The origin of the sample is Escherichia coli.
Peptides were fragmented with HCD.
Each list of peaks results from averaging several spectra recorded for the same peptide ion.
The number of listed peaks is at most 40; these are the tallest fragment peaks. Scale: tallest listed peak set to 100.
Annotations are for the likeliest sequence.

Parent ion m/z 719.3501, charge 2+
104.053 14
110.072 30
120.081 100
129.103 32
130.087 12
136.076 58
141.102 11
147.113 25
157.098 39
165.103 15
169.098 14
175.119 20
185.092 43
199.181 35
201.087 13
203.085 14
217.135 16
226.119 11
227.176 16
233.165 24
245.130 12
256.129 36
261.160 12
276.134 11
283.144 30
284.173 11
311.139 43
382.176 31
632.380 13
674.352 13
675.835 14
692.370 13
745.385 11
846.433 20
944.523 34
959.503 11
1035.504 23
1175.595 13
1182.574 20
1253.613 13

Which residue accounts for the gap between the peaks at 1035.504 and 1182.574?
The two peaks differ by 147.070; this matches phenylalanine (F), residue mass 147.068.

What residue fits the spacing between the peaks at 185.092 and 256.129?
The match is alanine (A): gap 71.037, residue mass 71.037.

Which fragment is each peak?
- y1, 147.11
- y6, 692.37
- y9, 1035.50
- y10, 1182.57
- y11, 1253.61
- y12²⁺, 675.84
- b2, 185.09
- b3, 256.13
- y1-H2O, 129.10
- y1-NH3, 130.09
- y6-H2O, 674.35
- a2, 157.10
- Imm-M, 104.05
- Imm-F, 120.08

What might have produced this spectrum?
SPAFDS[Formyl]IMAETLK
P(correct): 98%